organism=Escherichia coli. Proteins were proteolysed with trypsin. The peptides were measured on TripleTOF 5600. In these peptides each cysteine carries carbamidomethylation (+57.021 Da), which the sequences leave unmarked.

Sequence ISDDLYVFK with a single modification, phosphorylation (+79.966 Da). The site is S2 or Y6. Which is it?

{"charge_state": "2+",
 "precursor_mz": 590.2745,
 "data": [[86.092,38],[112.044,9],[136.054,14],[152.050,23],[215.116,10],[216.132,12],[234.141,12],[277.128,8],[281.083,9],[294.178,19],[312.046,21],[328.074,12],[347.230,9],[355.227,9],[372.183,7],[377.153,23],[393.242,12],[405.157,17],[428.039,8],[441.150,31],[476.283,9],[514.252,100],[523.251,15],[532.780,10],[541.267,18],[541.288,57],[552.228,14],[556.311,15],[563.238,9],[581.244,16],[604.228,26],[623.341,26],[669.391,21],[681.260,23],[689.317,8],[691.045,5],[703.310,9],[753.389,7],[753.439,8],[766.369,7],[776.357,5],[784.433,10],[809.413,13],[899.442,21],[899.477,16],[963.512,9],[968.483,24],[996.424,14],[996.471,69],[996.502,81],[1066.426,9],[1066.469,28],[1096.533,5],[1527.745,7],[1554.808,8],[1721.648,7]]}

Placement on S2 fits y(4) at 556.311, y(5) at 669.391 and y(7) at 899.442; placement on Y6 does not. Modified at S2: IS(ph)DDLYVFK.

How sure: almost certain
Fragment assignments: 541.288: prec-H3PO4(2+), 1066.469: y(8), 968.483: y(8)-H3PO4, 669.391: y(5), 899.442: y(7), 294.178: y(2), 556.311: y(4), 393.242: y(3), 784.433: y(6), 281.083: b(2), 689.317: b(6)-H3PO4